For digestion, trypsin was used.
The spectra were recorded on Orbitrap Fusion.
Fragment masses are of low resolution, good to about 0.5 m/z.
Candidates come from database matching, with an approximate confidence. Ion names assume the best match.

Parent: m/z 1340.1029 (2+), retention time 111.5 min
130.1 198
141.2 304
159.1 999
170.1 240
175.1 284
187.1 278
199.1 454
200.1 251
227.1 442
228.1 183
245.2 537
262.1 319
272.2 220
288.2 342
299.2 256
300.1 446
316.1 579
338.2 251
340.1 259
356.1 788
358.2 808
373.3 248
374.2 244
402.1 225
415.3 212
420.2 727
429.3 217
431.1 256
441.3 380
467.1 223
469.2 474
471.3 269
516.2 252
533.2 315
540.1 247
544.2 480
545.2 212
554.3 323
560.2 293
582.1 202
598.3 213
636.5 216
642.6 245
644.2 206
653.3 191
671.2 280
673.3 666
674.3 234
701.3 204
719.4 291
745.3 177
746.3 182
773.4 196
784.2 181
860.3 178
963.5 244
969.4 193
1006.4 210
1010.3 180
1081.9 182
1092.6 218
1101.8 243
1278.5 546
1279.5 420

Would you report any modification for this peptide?
No, there is none to report.

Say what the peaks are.
y2 +DK 262.1, y4 +GT 420.2, y5 +L 533.2, y6 +W 719.4, y8 +DE 963.5, y9 +E 1092.6, y11 +GE 1278.5, b2 +ED 245.2, b3 +I 358.2, b4 +W 544.2, b5 +E 673.3, y1-NH3 130.1, y4-H2O 402.1, y6-H2O 701.3, b2-H2O 227.1, b3-H2O 340.1, b8-H2O 1010.3, a4 or y5-NH3 516.2, immonium W 159.1, b4 isotope 545.2, b5 isotope 674.3, y11 isotope 1279.5

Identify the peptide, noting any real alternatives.
EDIWEPEEILFGEEDEWLGTDK
Certainty: firm, 99%